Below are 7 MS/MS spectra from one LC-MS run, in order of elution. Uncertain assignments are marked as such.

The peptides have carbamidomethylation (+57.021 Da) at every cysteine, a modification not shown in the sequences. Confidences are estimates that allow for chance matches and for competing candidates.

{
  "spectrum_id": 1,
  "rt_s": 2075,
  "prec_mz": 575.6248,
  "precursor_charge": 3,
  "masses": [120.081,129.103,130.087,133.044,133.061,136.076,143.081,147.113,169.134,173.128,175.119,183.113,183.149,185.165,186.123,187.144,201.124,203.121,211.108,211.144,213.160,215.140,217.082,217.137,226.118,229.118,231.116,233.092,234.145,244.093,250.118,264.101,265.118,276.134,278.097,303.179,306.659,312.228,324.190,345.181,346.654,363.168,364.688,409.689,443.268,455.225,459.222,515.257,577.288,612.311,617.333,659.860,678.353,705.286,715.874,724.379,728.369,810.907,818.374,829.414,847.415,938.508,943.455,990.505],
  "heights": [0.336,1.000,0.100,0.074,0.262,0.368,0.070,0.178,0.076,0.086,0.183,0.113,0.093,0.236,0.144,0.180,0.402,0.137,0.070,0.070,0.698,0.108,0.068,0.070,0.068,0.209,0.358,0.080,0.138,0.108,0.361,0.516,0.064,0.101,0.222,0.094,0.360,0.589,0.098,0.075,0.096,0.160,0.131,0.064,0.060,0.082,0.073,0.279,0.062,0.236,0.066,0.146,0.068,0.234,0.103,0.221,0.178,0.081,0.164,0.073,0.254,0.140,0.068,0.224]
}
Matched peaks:
- immonium F, 120.081
- y1-H2O, 129.103
- y1-NH3, 130.087
- immonium Y, 136.076
- y1, 147.113
- a2, 250.118
- y11++, 659.860
- y12-NH3++, 715.874
- y12++, 724.379
- y8, 990.505
Call: NYESLKPKDFQNNK (prob. 0.70); alternatively something else (prob. 0.30)
Measured neutral mass: 1723.853 Da

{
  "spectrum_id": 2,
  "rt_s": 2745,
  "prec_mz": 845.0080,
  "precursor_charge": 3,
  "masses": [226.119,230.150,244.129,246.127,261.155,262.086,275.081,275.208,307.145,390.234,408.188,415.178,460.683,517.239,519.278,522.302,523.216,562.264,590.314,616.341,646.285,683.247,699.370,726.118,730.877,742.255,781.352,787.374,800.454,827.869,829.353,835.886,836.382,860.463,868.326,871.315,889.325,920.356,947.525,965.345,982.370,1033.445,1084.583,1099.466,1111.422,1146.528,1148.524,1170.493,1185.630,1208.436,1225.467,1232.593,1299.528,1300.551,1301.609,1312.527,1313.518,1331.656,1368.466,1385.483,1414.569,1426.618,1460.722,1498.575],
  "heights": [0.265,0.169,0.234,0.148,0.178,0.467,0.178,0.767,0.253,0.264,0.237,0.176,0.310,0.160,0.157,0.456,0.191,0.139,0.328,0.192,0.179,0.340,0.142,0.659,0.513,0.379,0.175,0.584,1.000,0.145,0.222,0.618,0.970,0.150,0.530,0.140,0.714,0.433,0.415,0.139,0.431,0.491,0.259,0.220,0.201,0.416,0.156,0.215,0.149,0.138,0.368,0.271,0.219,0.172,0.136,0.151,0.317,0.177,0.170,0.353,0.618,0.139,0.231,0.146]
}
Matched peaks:
- y2, 307.145
- y3, 408.188
- b7++, 460.683
- b4, 517.239
- y4, 523.216
- b5, 646.285
- y5, 683.247
- y7, 868.326
- b7, 920.356
- y8-NH3, 965.345
- y8, 982.370
- b8, 1033.445
- y9, 1111.422
- b9, 1146.528
- y10-NH3, 1208.436
- y10, 1225.467
- y11-NH3, 1368.466
- y11, 1385.483
- y12, 1498.575
Call: KCEVENCLLCNENGQCDTCK via the M+2 peak (prob. 0.99)
Mods: only the fixed ones; Theoretical neutral mass: 2530.0015 Da; Backbone bonds with an ion: 13 of 19; Measured neutral mass: 2532.002 Da (M+2 peak)

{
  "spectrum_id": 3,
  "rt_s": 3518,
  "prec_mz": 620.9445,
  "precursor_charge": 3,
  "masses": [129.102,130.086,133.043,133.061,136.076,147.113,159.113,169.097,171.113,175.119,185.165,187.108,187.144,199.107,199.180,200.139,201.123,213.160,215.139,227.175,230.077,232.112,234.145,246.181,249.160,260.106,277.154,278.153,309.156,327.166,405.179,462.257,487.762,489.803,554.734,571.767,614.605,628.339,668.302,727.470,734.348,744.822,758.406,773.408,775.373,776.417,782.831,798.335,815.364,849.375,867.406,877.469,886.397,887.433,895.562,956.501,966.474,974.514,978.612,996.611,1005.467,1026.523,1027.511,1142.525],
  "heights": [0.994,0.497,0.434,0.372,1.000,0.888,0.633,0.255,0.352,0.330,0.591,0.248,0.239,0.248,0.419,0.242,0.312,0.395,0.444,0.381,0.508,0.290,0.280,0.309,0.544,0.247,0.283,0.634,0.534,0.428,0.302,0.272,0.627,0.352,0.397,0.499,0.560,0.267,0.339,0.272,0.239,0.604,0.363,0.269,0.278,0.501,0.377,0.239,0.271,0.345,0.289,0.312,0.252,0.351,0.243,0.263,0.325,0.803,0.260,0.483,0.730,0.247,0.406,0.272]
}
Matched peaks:
- y1-H2O, 129.102
- y1-NH3, 130.086
- immonium C(cam), 133.043
- y1, 147.113
- y2, 278.153
- b10-H2O++, 554.734
- y10++, 571.767
- prec-H2O+++, 614.605
- b12-H2O++, 668.302
- y6, 734.348
- y12++, 744.822
- b14-H2O++, 782.831
- y7, 849.375
- y9, 1005.467
- y10, 1142.525
Call: QGSVCWHGVDINNDMK via the M+1 peak (prob. 0.90)
Mods: only the fixed ones; Theoretical neutral mass: 1858.8091 Da; Backbone bonds with an ion: 7 of 15; Measured neutral mass: 1859.812 Da (M+1 peak)

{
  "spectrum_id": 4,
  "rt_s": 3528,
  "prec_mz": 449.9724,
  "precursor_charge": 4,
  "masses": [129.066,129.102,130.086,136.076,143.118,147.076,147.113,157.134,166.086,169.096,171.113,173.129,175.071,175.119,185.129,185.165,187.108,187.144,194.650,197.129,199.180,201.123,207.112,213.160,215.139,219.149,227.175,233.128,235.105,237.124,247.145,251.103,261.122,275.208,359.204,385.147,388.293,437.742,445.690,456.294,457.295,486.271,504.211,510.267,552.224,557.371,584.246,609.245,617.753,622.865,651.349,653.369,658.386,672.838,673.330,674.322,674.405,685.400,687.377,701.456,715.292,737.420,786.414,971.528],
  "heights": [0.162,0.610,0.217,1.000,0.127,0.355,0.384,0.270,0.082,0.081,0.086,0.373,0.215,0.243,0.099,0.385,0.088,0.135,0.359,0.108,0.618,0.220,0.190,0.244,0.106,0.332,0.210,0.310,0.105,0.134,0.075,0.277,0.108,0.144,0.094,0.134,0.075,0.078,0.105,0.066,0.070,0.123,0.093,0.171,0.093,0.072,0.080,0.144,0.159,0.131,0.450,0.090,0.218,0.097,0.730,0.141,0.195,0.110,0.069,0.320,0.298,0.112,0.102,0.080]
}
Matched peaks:
- y1-H2O, 129.102
- y1-NH3, 130.086
- immonium Y, 136.076
- a2, 147.076
- y1, 147.113
- b2, 175.071
- y3++, 194.650
- y2, 275.208
- y3, 388.293
- y7++, 437.742
- y8++, 486.271
- int PYQD, 504.211
- int PHFSD, 584.246
- y11-NH3++, 672.838
- y6, 737.420
- y8, 971.528
Call: SSPYQDFPHFSDIKK via the M+1 peak (prob. 0.99)
Mods: none; Theoretical neutral mass: 1794.8577 Da; Backbone bonds with an ion: 7 of 14; Measured neutral mass: 1795.860 Da (M+1 peak)

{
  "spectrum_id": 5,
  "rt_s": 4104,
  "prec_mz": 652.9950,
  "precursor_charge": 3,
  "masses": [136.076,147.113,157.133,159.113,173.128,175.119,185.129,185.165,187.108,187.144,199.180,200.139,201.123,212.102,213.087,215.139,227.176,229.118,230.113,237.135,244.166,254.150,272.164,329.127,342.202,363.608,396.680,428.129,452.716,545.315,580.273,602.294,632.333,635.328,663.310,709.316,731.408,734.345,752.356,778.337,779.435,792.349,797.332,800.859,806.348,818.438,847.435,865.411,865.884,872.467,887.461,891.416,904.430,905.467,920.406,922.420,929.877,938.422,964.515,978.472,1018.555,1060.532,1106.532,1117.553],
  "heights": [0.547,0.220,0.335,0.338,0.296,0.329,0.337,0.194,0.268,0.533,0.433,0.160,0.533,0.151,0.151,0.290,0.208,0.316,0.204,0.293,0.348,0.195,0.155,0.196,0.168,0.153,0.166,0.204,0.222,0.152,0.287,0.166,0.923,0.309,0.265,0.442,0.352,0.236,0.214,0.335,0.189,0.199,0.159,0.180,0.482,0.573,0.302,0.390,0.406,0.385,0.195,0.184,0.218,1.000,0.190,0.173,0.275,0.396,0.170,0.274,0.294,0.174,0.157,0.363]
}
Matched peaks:
- y1, 175.119
- b7-H2O++, 396.680
- b5, 580.273
- y5, 632.333
- b6, 709.316
- y6, 731.408
- b7-H2O, 792.349
- y7, 818.438
- y8-H2O, 887.461
- y8, 905.467
- b8-H2O, 920.406
- b8, 938.422
- y9, 1018.555
Call: EHEALETQLSSVSEQLR via the M+1 peak (prob. 0.99)
Mods: none; Theoretical neutral mass: 1954.9596 Da; Backbone bonds with an ion: 8 of 16; Measured neutral mass: 1955.963 Da (M+1 peak)

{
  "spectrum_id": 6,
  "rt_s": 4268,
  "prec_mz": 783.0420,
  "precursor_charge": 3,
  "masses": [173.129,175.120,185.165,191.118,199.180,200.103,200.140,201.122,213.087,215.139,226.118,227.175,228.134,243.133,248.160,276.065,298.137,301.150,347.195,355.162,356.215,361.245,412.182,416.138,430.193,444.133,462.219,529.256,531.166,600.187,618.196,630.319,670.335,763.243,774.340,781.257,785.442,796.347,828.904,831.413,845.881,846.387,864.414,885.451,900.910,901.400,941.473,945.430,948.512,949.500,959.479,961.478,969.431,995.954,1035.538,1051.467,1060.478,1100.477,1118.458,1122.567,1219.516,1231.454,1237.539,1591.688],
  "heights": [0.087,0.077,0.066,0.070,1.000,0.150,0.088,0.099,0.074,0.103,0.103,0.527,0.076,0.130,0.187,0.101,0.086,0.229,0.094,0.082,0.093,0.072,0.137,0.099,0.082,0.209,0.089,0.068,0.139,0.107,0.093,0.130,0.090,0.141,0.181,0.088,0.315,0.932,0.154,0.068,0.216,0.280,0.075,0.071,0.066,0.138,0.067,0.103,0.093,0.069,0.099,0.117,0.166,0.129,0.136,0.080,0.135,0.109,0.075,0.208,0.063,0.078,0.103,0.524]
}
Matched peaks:
- a2, 199.180
- int AQ, 200.103
- int QV-CO, 200.140
- int IT, 215.139
- int PQ, 226.118
- b2, 227.175
- int QV, 228.134
- int LE, 243.133
- y2, 248.160
- int CD, 276.065
- int TAQ, 301.150
- int PQE, 355.162
- b3, 356.215
- y3, 361.245
- int ETAQ, 430.193
- y13++, 796.347
- y14++, 845.881
- y14++ isotope, 846.387
- y15-H2O++, 900.910
- y15-NH3++, 901.400
- y16++, 945.430
- y8, 969.431
- y17++, 995.954
- y18-H2O++, 1051.467
- y18++, 1060.478
- y9, 1100.477
- y10-H2O, 1219.516
- y10, 1237.539
- y13, 1591.688
Call: LLETAQVPQEHMGEFCDITK via the M+1 peak (prob. 0.99)
Mods: only the fixed ones; Theoretical neutral mass: 2345.1032 Da; Backbone bonds with an ion: 10 of 19; Measured neutral mass: 2346.104 Da (M+1 peak)

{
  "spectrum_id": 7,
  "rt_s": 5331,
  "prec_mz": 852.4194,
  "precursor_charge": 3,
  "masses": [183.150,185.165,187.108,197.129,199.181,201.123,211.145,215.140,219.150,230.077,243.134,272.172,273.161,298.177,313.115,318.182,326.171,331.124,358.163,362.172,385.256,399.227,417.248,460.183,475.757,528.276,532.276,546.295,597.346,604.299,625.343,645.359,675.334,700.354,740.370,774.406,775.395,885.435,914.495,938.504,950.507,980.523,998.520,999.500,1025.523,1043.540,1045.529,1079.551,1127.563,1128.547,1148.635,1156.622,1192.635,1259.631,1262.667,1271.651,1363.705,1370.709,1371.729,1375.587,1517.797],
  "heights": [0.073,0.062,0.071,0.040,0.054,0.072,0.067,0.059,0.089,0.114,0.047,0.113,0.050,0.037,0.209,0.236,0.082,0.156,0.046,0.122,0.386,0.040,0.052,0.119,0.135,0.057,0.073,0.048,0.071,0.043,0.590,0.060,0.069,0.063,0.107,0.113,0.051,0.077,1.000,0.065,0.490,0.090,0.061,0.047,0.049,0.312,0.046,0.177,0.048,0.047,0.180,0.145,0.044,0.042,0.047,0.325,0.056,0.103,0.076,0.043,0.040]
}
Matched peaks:
- b2, 230.077
- y2, 272.172
- int PVT, 298.177
- b3-H2O, 313.115
- int PLD, 326.171
- b3, 331.124
- y6-NH3++, 362.172
- b4-H2O, 460.183
- y8++, 475.757
- y5, 625.343
- y6, 740.370
- y8, 950.507
- y9, 1079.551
- y10, 1192.635
Call: DNTFPVTSSIDGQIEPLDPQQPR via the M+1 peak (prob. 0.90)
Mods: none; Theoretical neutral mass: 2553.2347 Da; Backbone bonds with an ion: 8 of 22; Measured neutral mass: 2554.236 Da (M+1 peak)

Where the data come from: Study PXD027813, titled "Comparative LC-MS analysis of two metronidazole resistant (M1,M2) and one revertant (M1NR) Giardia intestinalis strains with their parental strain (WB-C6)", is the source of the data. The biological source of the sample is Giardia lamblia ATCC 50803. Proteomic comparison of two UV-mutagenesis-derived, in vitro selected metronidazole-resistant Giardia intestinalis lines (M1, M2) and a spontaneous sensitive revertant (M1NR) with their parental line WB-C6, to find changes underlying metronidazole resistance. Four replicates per line were grown without metronidazole; M1 was also grown with 20 µM metronidazole. The sample: material: trophozoite cells; medium: TYI-S-33; strain: WB-C6; genotype: parental, metronidazole sensitive. Digestion enzyme: trypsin. Spectra were recorded on Q Exactive Plus using HCD fragmentation.